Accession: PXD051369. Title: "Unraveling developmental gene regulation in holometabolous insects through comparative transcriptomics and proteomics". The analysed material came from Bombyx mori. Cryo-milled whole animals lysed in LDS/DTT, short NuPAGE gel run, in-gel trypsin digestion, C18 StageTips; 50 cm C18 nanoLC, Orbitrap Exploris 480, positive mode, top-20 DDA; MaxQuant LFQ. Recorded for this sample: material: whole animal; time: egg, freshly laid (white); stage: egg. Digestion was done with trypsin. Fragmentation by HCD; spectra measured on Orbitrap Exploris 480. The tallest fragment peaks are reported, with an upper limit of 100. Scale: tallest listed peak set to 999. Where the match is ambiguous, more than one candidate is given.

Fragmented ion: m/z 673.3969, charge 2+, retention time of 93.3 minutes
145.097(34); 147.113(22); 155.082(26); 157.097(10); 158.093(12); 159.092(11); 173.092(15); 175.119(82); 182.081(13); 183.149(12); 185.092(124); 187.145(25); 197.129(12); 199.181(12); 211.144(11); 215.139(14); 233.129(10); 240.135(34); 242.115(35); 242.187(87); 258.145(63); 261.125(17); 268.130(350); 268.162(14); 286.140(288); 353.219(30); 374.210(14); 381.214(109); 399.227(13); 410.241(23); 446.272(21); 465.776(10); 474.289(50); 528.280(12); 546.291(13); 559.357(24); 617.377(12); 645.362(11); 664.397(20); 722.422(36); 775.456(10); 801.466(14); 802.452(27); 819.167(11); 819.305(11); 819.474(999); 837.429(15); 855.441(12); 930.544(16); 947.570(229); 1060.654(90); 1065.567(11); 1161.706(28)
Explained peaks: 175.12 is y(1) +R, 446.27 is y(4) +TAV, 559.36 is y(5) +L, 722.42 is y(6) +Y, 819.47 is y(7) +P, 410.24 is y(7) 2+, 947.57 is y(8) +K, 474.29 is y(8) 2+, 1060.65 is y(9) +L, 1161.71 is y(10) +T, 185.09 is b(2) +(ac)-AA, 286.14 is b(3) +T, 399.23 is b(4) +L, 158.09 is y(1)-NH3, 801.47 is y(7)-H2O, 802.45 is y(7)-NH3, 930.54 is y(8)-NH3, 465.78 is y(8)-NH3 2+, 268.13 is b(3)-H2O, 381.21 is b(4)-H2O, 157.10 is a(2), 258.15 is a(3), 664.40 is precursor-H2O 2+, 145.10 is int(AT-CO), 155.08 is int(AT-H2O), 173.09 is int(AT), 187.15 is int(TL-CO), 197.13 is int(TL-H2O), 215.14 is int(TL), 233.13 is int(PY-CO), 242.19 is int(LK), 261.13 is int(PY), 374.21 is int(PYL), 546.29 is int(PYLTA), 645.36 is int(PYLTAV)
Likeliest peptide: (ac)-AATLKPYLTAVR
ID confidence: near certain
PTMs: acetylation on the N-terminus | Elemental formula: C62H104N16O17 | Matched intensity: 91% | Cleavages seen: 8 of 11 | Taxon: Bombyx mori | Observed mass: 1344.779 Da | Order not fixed by the main ion series: A1-A2, T9-V11